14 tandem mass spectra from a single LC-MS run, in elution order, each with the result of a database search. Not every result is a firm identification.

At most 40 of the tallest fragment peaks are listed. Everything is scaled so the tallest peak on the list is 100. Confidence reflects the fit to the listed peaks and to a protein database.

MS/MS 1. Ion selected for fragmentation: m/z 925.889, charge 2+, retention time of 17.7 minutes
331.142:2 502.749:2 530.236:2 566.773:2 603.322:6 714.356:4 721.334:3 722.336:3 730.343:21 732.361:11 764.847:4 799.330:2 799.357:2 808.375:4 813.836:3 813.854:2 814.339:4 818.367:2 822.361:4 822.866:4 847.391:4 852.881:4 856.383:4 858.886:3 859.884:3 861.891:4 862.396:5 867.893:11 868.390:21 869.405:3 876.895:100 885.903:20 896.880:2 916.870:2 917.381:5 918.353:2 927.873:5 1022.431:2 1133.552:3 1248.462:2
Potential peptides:
1) HSS[Phospho]PTEERDEPAYPR - very likely, 90%
2) HSSPT[Phospho]EERDEPAYPR - long shot, 5%
Too few site-determining ions to place the modification firmly.
Modifications: phosphorylation on S3
What each peak is under the best match:
876.895  parent-H3PO4++
730.343  y12++
732.361  y6
603.322  y5
917.381  parent-NH3++
764.847  y13-H3PO4++
847.391  y7
814.339  y13++ 13C
714.356  y6-H2O
808.375  y14-H3PO4++
813.836  y13++
721.334  y12-H2O++
916.870  parent-H2O++
566.773  y9++
1248.462  b10

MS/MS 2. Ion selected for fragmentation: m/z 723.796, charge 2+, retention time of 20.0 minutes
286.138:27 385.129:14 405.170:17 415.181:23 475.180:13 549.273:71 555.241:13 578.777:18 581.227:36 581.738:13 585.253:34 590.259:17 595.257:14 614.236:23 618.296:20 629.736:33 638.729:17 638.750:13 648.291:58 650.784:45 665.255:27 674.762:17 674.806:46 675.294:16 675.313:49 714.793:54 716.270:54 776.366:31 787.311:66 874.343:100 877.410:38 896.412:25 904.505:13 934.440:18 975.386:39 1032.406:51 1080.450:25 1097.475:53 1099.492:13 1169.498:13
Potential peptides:
1) VADEGTSAS[Phospho]PGGYR - near certain, 99%
Modifications: phosphorylation on S9
What each peak is:
874.343  y8
549.273  y5
787.311  y7
716.270  y6
714.793  parent-H2O++
1032.406  y10
675.313  parent-H3PO4++ 13C
674.806  parent-H3PO4++
975.386  y9
877.410  y9-H3PO4
581.227  y11++
629.736  y12-H2O++
776.366  y8-H3PO4
286.138  b3
665.255  y13-H2O++
415.181  b4
618.296  y6-H3PO4
934.440  y10-H3PO4
638.750  y12++
555.241  b6-H2O

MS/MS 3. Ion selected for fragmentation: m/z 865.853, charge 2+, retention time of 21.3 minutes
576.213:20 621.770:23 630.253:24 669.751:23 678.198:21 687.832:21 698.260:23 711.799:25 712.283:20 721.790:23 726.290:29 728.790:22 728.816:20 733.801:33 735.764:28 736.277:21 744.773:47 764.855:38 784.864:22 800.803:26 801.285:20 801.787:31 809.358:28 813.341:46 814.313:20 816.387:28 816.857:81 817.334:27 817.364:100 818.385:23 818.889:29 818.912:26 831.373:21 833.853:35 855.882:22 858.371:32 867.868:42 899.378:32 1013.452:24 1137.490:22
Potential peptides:
1) LPS[Phospho]SETHPEESM[Oxidation]YK - toss-up, 40%
2) LPSS[Phospho]ETHPEESM[Oxidation]YK - long shot, 15%
3) another sequence or form - toss-up, 45%
Too few site-determining ions to place the modification firmly.
What each peak is under the best match:
817.364  parent-H3PO4++ 13C
816.857  parent-H3PO4++
833.853  parent-CH4SO++
899.378  y7
800.803  y13-NH3++
711.799  y12-H3PO4++
1137.490  y9
576.213  b5-H2O
814.313  b7-H2O

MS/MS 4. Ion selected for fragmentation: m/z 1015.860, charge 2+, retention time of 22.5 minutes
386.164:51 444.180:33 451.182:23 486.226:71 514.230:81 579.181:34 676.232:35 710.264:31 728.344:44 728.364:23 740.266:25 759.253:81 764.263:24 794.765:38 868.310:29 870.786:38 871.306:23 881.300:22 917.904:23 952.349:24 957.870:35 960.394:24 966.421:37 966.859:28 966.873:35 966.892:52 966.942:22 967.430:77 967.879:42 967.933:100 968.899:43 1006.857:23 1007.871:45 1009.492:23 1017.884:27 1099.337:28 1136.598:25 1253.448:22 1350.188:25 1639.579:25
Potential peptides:
1) QGAEGAPS[Phospho]PNYDDDDDER - very likely, 90%
Modifications: phosphorylation on S8
What each peak is:
759.253  y12++
386.164  b4
794.765  y13++
966.873  parent-H3PO4++
710.264  y12-H3PO4++
764.263  y6
1006.857  parent-H2O++
1253.448  y10

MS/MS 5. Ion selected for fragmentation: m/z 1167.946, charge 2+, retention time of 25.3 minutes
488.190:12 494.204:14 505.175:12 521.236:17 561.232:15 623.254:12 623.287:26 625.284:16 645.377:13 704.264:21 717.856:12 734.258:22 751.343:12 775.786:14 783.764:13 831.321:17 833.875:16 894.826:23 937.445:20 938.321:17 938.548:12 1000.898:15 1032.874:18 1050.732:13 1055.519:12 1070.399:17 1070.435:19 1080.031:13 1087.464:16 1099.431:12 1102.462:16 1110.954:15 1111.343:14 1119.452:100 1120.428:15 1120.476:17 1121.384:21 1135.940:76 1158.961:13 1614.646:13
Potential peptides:
1) YGGDSDHPS[Phospho]DGETSVQPM[Oxidation]MTK - long shot, 35%
2) YGGDSDHPS[Phospho]DGETSVQPMM[Oxidation]TK - long shot, 30%
3) YGGDS[Phospho]DHPSDGETSVQPM[Oxidation]MTK - long shot, 20%
4) another sequence or form - long shot, 15%
Too few site-determining ions to place the modification firmly.
What each peak is under the best match:
623.287  y5
937.445  y8
1070.399  b11-H3PO4
1111.343  b10
1158.961  parent-H2O++
783.764  b15-H2O++
1614.646  b16-H3PO4
751.343  y6

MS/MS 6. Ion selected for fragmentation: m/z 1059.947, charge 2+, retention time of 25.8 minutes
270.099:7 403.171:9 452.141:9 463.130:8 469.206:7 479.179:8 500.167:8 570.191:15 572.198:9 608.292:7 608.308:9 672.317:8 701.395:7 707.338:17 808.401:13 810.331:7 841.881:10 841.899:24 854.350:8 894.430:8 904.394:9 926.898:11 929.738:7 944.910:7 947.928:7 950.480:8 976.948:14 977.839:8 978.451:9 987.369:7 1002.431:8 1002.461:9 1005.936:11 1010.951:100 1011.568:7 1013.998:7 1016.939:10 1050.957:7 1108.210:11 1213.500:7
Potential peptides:
1) S[Phospho]GPDC[Carbamidomethyl]AGSLKEETGPSYQR - very likely, 90%
Modifications: phosphorylation on S1 and carbamidomethylation on C5
What each peak is:
1010.951  parent-H3PO4++
841.899  y15++
707.338  y6
570.191  b6-H3PO4
808.401  y7
1050.957  parent-H2O++
1213.500  b12-H3PO4
947.928  y17++

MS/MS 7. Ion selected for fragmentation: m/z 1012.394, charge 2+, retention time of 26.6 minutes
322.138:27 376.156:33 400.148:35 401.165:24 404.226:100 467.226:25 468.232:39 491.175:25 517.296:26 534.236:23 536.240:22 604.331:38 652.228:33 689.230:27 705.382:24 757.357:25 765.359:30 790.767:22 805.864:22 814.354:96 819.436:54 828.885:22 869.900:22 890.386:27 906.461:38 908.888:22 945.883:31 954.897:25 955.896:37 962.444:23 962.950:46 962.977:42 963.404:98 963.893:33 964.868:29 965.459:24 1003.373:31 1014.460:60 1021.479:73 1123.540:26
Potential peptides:
1) M[Oxidation]DIDS[Phospho]EDTDSNTSLQTR - likely, 70%
2) M[Oxidation]DIDSEDT[Phospho]DSNTSLQTR - long shot, 25%
Too few site-determining ions to place the modification firmly.
What each peak is under the best match:
404.226  y3
963.404  parent-H3PO4++
1021.479  y9
819.436  y7
604.331  y5
906.461  y8
376.156  b3
1003.373  parent-H2O++
689.230  b6-H3PO4
517.296  y4
491.175  b4
705.382  y6

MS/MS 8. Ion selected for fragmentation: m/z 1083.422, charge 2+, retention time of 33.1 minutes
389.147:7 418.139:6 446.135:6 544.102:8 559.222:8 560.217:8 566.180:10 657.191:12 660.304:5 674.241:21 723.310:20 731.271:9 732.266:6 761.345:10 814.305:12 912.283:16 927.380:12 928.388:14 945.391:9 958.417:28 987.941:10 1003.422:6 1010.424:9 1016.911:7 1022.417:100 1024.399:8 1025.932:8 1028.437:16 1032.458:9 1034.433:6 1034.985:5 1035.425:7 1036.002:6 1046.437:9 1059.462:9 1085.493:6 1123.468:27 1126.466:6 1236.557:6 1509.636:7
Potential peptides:
1) SS[Phospho]EC[Carbamidomethyl]LDGTLTPSDGQSM[Oxidation]ER - toss-up, 50%
2) S[Phospho]SEC[Carbamidomethyl]LDGTLTPSDGQSM[Oxidation]ER - toss-up, 40%
Too few site-determining ions to place the modification firmly.
What each peak is under the best match:
1022.417  y9
958.417  y9-CH4SO
1123.468  y10
674.241  b6-H3PO4
723.310  y6
912.283  b8-H2O
657.191  b5
731.271  b7-H3PO4
945.391  b9-H3PO4
1046.437  b10-H3PO4
1059.462  y10-CH4SO
544.102  b4
559.222  b5-H3PO4
1509.636  y14
389.147  int C[Carbamidomethyl]LD
446.135  b4-H3PO4
1034.433  parent-H3PO4++
1236.557  y11
660.304  y12-H2O++

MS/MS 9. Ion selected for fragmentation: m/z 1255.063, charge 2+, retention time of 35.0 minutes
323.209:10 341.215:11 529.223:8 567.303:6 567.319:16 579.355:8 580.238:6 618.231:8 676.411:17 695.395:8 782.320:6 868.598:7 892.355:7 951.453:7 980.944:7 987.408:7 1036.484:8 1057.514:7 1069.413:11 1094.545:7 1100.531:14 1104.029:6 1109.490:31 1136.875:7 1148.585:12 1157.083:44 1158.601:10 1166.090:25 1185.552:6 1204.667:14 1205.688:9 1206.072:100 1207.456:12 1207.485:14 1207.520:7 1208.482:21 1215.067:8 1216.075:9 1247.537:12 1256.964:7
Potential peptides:
1) AAS[Phospho]SDQLRDNS[Phospho]PPPAFKPEPPK - long shot, 35%
2) AASS[Phospho]DQLRDNS[Phospho]PPPAFKPEPPK - long shot, 20%
3) AAS[Phospho]S[Phospho]DQLRDNSPPPAFKPEPPK - long shot, 5%
4) another sequence or form - toss-up, 40%
Too few site-determining ions to place the modification firmly.
What each peak is under the best match:
1206.072  parent-H3PO4++
567.319  y5
1100.531  y19++
1207.485  b11-H3PO4
1204.667  y11
341.215  y3
323.209  y3-H2O
695.395  y6
892.355  b8-NH3

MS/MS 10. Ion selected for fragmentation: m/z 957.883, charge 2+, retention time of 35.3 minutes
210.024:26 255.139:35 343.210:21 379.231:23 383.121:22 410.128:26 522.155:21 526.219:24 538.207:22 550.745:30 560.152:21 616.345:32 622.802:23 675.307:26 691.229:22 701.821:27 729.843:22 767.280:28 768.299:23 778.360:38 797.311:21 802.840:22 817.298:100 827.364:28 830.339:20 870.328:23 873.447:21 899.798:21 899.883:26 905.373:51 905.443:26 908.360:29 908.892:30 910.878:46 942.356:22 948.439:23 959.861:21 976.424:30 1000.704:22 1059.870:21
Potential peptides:
1) APLPS[Phospho]DDYAADESC[Carbamidomethyl]APR - likely, 80%
2) APLPSDDY[Phospho]AADESC[Carbamidomethyl]APR - long shot, 10%
Too few site-determining ions to place the modification firmly.
What each peak is under the best match:
817.298  y14++
905.373  y8
908.892  parent-H3PO4++
976.424  y9
768.299  y14-H3PO4++
379.231  b4
343.210  y3

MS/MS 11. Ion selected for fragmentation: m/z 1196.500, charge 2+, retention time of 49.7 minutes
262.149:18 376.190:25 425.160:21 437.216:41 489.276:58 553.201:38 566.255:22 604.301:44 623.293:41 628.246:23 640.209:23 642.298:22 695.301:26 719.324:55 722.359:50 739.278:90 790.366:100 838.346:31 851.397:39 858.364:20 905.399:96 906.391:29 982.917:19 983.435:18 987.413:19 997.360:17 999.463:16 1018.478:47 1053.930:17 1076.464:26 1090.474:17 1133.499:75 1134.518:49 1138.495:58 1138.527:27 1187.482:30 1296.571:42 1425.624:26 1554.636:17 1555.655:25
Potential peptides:
1) VWTS[Phospho]GQVEEYDLDADDINSR - likely, 80%
2) VWT[Phospho]SGQVEEYDLDADDINSR - long shot, 15%
Too few site-determining ions to place the modification firmly.
What each peak is under the best match:
790.366  y7
905.399  y8
739.278  b6
1133.499  y10
489.276  y4
719.324  y6
1018.478  y9
604.301  y5
1296.571  y11
838.346  b7
1187.482  parent-H2O++
1425.624  y12
376.190  y3
262.149  y2
1053.930  y18++
1554.636  y13

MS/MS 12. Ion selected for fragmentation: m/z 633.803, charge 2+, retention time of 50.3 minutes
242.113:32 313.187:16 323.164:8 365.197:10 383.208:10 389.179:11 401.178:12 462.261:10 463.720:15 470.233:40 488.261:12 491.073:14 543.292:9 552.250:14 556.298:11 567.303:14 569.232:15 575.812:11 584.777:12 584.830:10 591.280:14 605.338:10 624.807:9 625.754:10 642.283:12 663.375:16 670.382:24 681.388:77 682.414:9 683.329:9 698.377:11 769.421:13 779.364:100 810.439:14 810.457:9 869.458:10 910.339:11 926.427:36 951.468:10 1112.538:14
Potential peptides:
1) GPSVFPLAPS[Phospho]SK - likely, 70%
2) GPSVFPLAPSS[Phospho]K - long shot, 30%
Too few site-determining ions to place the modification firmly.
What each peak is under the best match:
779.364  y7
681.388  y7-H3PO4
470.233  b5-H2O
926.427  y8
242.113  b3
569.232  y5
463.720  y8++
1112.538  y10
769.421  b8
698.377  b7
584.830  parent-H3PO4++
624.807  parent-H2O++

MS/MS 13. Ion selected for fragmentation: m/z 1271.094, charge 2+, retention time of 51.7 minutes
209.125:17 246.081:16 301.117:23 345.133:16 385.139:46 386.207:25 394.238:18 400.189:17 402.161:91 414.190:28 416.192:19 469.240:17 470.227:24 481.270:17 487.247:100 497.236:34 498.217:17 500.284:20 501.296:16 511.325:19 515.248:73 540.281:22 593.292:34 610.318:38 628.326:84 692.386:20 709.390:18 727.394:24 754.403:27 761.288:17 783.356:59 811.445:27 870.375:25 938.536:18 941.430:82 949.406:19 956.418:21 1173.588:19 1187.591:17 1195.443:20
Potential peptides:
1) TDQGILVTNQDAC[Carbamidomethyl]ALASSVSS[Phospho]PVK - likely, 65%
2) TDQGILVTNQDAC[Carbamidomethyl]ALASSVS[Phospho]SPVK - long shot, 15%
3) another sequence or form - long shot, 20%
Too few site-determining ions to place the modification firmly.
What each peak is under the best match:
487.247  a5
402.161  b4
628.326  b6
941.430  y9
515.248  b5
783.356  y7
385.139  b4-NH3
610.318  b6-H2O
497.236  b5-H2O
727.394  b7
416.192  int AC[Carbamidomethyl]AL
709.390  b7-H2O
498.217  b5-NH3
1187.591  y12-H3PO4
345.133  b3

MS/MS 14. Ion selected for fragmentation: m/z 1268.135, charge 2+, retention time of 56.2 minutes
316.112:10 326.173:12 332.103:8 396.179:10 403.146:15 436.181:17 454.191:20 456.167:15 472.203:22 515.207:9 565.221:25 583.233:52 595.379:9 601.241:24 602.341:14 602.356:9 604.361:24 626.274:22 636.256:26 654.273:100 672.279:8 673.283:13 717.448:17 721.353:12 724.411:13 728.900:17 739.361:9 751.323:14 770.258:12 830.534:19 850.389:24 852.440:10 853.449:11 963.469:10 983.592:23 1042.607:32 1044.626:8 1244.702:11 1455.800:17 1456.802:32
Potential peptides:
1) S[Phospho]SLSDEAPVLPNTTPDLLLATTAK selected as M+1 - very likely, 90%
Modifications: phosphorylation on S1
What each peak is:
1456.802  y14 13C
1042.607  y10
601.241  b6-H3PO4
604.361  y6
626.274  int PNTTPD
472.203  b5-H3PO4
830.534  y8
1455.800  y14
717.448  y7
403.146  int SDEA
673.283  b7-H3PO4 13C
770.258  b7
1244.702  y12
316.112  int DEA
672.279  b7-H3PO4

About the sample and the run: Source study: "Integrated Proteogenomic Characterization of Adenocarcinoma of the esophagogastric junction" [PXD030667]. Material from Homo sapiens was analysed. Proteins were proteolysed with trypsin. Instrument of acquisition: autoflex.